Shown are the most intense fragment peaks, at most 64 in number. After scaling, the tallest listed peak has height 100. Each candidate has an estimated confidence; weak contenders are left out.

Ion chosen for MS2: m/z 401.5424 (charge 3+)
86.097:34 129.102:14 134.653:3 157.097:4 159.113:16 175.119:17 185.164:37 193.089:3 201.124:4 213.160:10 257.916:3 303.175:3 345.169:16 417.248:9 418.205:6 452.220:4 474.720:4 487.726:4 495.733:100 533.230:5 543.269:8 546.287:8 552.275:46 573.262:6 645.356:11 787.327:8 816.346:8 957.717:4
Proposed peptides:
1. VLSVDRDNER | 0.99
Theoretical neutral mass: 1201.6051 Da; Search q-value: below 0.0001; Stretches of unproven order: V4-D5, N8-E9
Peak identities: {"495.733": "y8^2", "552.275": "y9^2", "185.164": "a2", "86.097": "immonium L/I", "175.119": "y1", "345.169": "y5^2", "213.160": "b2", "543.269": "y9-18^2", "787.327": "y6-17", "418.205": "y3", "533.230": "y4", "201.124": "internal LS", "452.220": "y7^2"}

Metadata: Sample origin: Bacillus atrophaeus ATCC 9372. Conditions of this sample: strain: ATCC 9372; material: spores; extract: SDS-PAGE single band, trypsin digest. The peptides result from digestion with trypsin. Acquired on Q Exactive HF.